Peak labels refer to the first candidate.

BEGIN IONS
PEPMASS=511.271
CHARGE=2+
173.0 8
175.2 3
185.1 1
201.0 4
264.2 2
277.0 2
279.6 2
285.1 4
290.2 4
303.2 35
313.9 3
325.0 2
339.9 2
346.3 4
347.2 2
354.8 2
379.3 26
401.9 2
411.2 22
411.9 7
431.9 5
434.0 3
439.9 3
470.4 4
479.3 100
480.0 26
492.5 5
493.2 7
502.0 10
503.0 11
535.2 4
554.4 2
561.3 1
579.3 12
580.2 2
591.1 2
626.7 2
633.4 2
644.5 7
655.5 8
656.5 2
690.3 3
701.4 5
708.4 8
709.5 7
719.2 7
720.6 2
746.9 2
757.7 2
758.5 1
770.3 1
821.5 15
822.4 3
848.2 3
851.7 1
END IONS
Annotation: 175.2 is y1, 303.2 is y2, 579.3 is y4, 290.2 is y4^2, 708.4 is y5, 354.8 is y5^2, 821.5 is y6, 411.2 is y6^2, 201.0 is b2, 719.2 is b6, 285.1 is y2-H2O, 690.3 is y5-H2O, 701.4 is b6-H2O, 173.0 is a2, 502.0 is precursor-H2O^2, 580.2 is y4 13C, 822.4 is y6 13C
Candidate peptides:
1. SLLEM(ox)EKR 55%
2. TVLEKEM(ox)R 40%
Another sequence also explains some of the peaks.

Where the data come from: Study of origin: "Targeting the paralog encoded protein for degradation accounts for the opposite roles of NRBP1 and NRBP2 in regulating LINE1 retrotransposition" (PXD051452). Species: Homo sapiens. Sample details: strain: MCF-7; material: cells; extract: immunoprecipitate, in-gel trypsin digest. Enzyme used for proteolysis: trypsin. Low-resolution MS/MS; allow 0.5 m/z on fragment masses.